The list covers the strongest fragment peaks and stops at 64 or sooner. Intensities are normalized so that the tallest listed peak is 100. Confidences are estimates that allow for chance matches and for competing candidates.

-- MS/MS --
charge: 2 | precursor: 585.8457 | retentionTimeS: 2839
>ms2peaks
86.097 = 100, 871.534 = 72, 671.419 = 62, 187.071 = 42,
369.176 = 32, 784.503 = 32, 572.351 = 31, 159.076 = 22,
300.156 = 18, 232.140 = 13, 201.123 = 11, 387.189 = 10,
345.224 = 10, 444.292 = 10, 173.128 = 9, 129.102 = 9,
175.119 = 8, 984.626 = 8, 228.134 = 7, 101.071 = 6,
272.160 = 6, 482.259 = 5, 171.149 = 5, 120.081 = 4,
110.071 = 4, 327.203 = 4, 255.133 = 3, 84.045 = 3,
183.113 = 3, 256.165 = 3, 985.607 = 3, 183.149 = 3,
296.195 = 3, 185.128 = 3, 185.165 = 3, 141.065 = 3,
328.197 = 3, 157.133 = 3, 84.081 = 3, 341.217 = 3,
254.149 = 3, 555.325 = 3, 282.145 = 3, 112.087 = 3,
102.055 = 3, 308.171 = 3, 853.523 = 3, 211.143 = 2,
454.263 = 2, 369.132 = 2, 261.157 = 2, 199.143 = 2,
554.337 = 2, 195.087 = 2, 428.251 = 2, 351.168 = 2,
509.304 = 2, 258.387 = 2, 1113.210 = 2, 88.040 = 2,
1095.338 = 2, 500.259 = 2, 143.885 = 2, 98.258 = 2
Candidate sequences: {"DALSIVQVIGR": "near certain"}
Monoisotopic mass: 1169.6768 Da; Mass error: +0.0 ppm; Share of listed intensity explained: 86%; Cleavages seen: 9 of 10; From protein: Enolase (eno, E6MHG6); Species: Pseudoramibacter alactolyticus; Measured neutral mass: 1169.677 Da; Residues the ladder does not order: D1-A2
Matched peaks: imm(L/I) (86.097) | y8+ (871.534) | y6+ (671.419) | b2+ (187.071) | b4-H2O+ (369.176) | y7+ (784.503) | y5+ (572.351) | a2+ (159.076) | b3+ (300.156) | y2+ (232.140) | internal LS (201.123) | b4+ (387.189) | y3+ (345.224) | y4+ (444.292) | internal LS-CO (173.128) | y1+ (175.119) | y9+ (984.626) | internal VQ (228.134) | imm(Q) (101.071) | a3+ (272.160) | b5-H2O+ (482.259) | internal VQV (327.203) | imm(Q-NH3) (84.045) | internal LS-H2O (183.113) | internal AL (185.128) | y3-NH3+ (328.197) | internal AL-CO (157.133) | internal IVQ (341.217) | y5-NH3+ (555.325) | b3-H2O+ (282.145) | imm(R-NH3) (112.087) | y8-H2O+ (853.523) | internal SIVQ (428.251) | a1+ (88.040)

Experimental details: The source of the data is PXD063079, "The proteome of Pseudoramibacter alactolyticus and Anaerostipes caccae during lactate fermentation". Species listed for the study: Anaerostipes caccae and Pseudoramibacter alactolyticus. Conditions of this sample: material: cells; time: mid-exponential phase. Proteins were digested with trypsin. Peptides were fragmented with HCD and the spectra were recorded on Q Exactive.